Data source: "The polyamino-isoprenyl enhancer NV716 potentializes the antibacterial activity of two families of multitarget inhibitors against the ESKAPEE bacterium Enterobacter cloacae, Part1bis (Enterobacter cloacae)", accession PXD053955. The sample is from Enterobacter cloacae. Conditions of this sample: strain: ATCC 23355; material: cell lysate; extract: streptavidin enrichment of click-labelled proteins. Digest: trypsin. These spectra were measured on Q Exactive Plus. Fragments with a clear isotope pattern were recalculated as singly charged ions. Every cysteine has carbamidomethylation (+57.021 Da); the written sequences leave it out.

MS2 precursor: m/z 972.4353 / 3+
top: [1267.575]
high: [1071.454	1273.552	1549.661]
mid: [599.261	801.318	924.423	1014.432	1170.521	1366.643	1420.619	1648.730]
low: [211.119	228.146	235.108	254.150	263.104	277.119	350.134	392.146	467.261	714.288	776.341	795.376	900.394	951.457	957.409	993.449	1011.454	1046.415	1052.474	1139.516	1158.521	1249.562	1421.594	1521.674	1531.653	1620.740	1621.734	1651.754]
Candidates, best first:
  ARPYSGYESFDFEVPVGGGVSDCYTR, 99%
Modified residues: only the fixed ones | Elemental formula: C129H183N33O43S | Mass error: -0.9 ppm | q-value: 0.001 | Organism: Enterobacter cloacae
Fragment matches:
* 599.261 = y4
* 714.288 = y5
* 801.318 = y6
* 900.394 = y7
* 957.409 = y8
* 1014.432 = y9
* 1071.454 = y10
* 1170.521 = y11
* 1267.575 = y12
* 1366.643 = y13
* 228.146 = b2
* 795.376 = b7
* 924.423 = b8
* 1011.454 = b9
* 1158.521 = b10
* 1273.552 = b11
* 1420.619 = b12
* 1549.661 = b13
* 1648.730 = b14
* 1249.562 = y12-H2O
* 211.119 = b2-NH3
* 993.449 = b9-H2O
* 1531.653 = b13-H2O
* 1521.674 = a13
* 1620.740 = a14
* 235.108 = internal SF
* 254.150 = internal PVG
* 263.104 = internal FD
* 277.119 = internal FE
* 350.134 = internal GYE
* 392.146 = internal DFE
* 467.261 = internal PVGGGV
* 1621.734 = a14 iso1